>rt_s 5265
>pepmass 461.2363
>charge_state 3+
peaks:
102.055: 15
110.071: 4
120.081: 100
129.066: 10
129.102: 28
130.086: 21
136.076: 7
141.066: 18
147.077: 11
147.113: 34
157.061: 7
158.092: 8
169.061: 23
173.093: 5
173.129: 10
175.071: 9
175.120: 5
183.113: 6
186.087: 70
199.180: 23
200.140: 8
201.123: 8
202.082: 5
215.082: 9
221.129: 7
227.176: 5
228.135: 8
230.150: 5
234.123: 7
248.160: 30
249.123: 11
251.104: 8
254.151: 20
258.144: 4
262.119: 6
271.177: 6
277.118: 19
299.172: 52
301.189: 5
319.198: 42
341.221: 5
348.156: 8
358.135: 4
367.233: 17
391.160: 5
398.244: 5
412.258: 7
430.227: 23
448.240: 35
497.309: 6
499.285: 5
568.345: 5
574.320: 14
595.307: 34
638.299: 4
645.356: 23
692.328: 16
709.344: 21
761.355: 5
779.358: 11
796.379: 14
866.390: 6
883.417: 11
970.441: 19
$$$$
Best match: ANLLSSSNFEATK
Estimated probability: 99%
Mods: none | Backbone bonds with an ion: 11 of 12 | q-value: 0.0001 | Precursor neutral mass: 1380.687 Da | Order not shown by the fragments: A1-N2
Peak labels: 120.081 [immonium F], 186.087 [b2], 299.172 [b3], 319.198 [y3], 448.240 [y4], 147.113 [y1], 595.307 [y5], 248.160 [y2], 129.102 [y1-H2O], 169.061 [b2-NH3], 430.227 [y4-H2O], 199.180 [internal LL-CO], 709.344 [y6], 130.086 [y1-NH3], 277.118 [internal FE], 970.441 [y9], 692.328 [y6-NH3], 102.055 [immonium E], 796.379 [y7], 249.123 [internal FE-CO], 147.077 [internal SS-CO], 883.417 [y8], 779.358 [y7-NH3], 173.129 [internal LS-CO], 175.071 [internal SS], 348.156 [internal FEA], 201.123 [internal LS], 200.140 [internal NL-CO], 158.092 [a2], 228.135 [internal NL], 412.258 [b4], 157.061 [internal SS-H2O], 234.123 [internal NF-CO], 271.177 [a3], 866.390 [y8-NH3], 183.113 [internal LS-H2O], 262.119 [internal NF], 227.176 [internal LL], 230.150 [y2-H2O], 202.082 [internal SN], 173.093 [internal AT], 499.285 [b5], 391.160 [internal NFE], 301.189 [y3-H2O]

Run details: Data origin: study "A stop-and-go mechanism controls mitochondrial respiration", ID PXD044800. organism=Saccharomyces cerevisiae. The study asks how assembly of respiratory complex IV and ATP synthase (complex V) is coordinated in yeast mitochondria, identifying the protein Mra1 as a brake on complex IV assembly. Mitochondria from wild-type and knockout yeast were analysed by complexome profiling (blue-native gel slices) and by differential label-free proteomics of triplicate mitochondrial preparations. Recorded for this sample: material: mitochondria. Proteolysis was carried out with trypsin. Data acquired on Orbitrap Exploris 480.